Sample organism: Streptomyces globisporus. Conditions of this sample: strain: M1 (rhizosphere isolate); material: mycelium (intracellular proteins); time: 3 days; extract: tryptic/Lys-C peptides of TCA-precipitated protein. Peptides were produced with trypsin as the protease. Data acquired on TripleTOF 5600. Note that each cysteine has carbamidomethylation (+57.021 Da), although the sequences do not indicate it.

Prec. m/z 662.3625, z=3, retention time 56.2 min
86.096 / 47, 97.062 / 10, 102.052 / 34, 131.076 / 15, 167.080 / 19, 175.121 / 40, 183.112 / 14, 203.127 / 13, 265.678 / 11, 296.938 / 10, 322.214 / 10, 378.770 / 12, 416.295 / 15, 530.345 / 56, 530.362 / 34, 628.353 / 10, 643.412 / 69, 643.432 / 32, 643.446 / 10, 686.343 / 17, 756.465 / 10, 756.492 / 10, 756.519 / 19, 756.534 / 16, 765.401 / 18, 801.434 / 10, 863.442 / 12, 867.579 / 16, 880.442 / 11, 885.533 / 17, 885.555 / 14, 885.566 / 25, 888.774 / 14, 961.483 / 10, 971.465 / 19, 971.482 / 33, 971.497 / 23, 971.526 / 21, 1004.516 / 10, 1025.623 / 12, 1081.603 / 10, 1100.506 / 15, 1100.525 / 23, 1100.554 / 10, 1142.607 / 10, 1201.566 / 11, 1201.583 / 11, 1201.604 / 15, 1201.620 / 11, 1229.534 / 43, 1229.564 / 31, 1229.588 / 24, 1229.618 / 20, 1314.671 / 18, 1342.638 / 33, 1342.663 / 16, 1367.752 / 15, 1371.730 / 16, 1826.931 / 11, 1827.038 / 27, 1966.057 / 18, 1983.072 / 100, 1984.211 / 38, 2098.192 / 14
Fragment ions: 530.345 (y4); 86.096 (imm(L/I)); 175.121 (y1); 1342.638 (b12); 971.482 (b9); 643.432 (y5); 1229.564 (b11); 1100.525 (b10); 756.519 (y6); 686.343 (b6); 416.295 (y3); 885.555 (y7); 265.678 (y4^2); 1201.566 (a11); 322.214 (y5^2)
Shortlist:
- ASELRELGDEELLNKLR - 0.99
Molecular formula: C84H145N25O30
Calculated monoisotopic mass: 1984.0589 Da
Precursor mass error: +3.4 ppm
Explained intensity: 29%
Cleavages seen: 8 of 16
From protein: Large ribosomal subunit protein uL29 (rpmC, A0A2U8NMW7)
Position in protein: 7-23
Organism: Streptomyces globisporus
Precursor neutral mass: 1984.066 Da
Order taken from the database: A1-E6, L7-D9, K15-L16